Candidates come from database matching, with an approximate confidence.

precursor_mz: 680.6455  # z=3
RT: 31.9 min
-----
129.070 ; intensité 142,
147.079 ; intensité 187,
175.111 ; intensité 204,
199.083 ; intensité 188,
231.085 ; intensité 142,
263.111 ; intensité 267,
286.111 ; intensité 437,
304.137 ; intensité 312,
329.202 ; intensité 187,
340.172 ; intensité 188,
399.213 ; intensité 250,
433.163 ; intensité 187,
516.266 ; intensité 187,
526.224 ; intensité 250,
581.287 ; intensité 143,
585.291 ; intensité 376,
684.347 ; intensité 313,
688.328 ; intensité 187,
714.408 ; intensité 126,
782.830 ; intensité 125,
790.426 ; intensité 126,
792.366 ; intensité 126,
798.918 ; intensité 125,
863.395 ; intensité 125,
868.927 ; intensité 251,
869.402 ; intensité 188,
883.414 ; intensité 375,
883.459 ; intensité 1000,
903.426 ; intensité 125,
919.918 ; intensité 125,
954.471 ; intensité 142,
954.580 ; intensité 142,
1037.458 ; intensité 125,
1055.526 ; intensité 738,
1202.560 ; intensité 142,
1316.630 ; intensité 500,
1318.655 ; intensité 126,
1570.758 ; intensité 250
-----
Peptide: SSESSFVNM(+15.99)TAGAAVDASHR (confidence 0.90)
PTMs: oxidation on M9
Monoisotopic mass: 2038.9014 Da
Intensity explained: 49%
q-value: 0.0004
Measured neutral mass: 2038.915 Da
Order not shown by the fragments: S1-E3, S4-V7, G12-A14, D16-A17, S18-R20
Interpreted peaks:
129.070	AG internal
147.079	a2
286.111	b3-H2O
399.213	y3
585.291	y5
684.347	y6
868.927	y17²⁺
883.459	y9
954.471	y10
1055.526	y11
1202.560	y12
1316.630	y13

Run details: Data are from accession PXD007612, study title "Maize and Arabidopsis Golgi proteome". The study covers Arabidopsis thaliana and Zea mays. Digested with trypsin. The experiment used TripleTOF 5600 as its mass spectrometer.